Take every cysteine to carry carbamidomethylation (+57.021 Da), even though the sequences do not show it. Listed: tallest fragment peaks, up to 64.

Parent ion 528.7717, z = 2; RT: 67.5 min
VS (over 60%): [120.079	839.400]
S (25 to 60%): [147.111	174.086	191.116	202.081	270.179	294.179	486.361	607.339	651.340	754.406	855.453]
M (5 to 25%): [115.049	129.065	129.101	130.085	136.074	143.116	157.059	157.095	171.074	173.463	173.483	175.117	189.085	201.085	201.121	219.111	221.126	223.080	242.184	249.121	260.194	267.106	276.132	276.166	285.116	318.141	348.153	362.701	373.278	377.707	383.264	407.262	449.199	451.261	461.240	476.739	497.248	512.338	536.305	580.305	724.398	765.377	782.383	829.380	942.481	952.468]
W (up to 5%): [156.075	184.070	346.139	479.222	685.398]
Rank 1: NSTFAEIFK
Confidence in the match: 99%
Modified residues: none
Elemental formula: C49H73N11O15
Theoretical neutral mass: 1055.5288 Da
Precursor error: +0.1 ppm
Order not fixed by the main ion series: none
Assigned peaks: 120.079 [imm(F)]; 129.101 [y1-H2O]; 130.085 [y1-NH3]; 147.111 [y1]; 174.086 [a2]; 184.070 [b2-H2O]; 202.081 [b2]; 276.166 [y2-H2O]; 285.116 [b3-H2O]; 294.179 [y2]; 348.153 [int FAE]; 377.707 [y6++]; 407.262 [y3]; 449.199 [int TFAE]; 536.305 [y4]; 607.339 [y5]; 754.406 [y6]; 855.453 [y7]; 942.481 [y8]
Further peaks fit a co-eluting peptide: AFGMAEYLR (2+, m/z 529.26): 175.117 [y1]; 219.111 [b2]; 276.132 [b3]; 451.261 [y3]; 580.305 [y4]; 651.340 [y5]; 782.383 [y6]; 839.400 [y7]

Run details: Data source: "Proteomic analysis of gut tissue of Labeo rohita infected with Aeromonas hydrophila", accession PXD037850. Material from Labeo rohita was analysed. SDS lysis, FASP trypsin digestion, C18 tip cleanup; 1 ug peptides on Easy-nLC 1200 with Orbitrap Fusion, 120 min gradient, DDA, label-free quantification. Conditions of this sample: material: intestine tissue; treatment: vehicle (PBS injection); time: 48 hours post infection. Proteins were digested with trypsin. Measured on Orbitrap Fusion (HCD).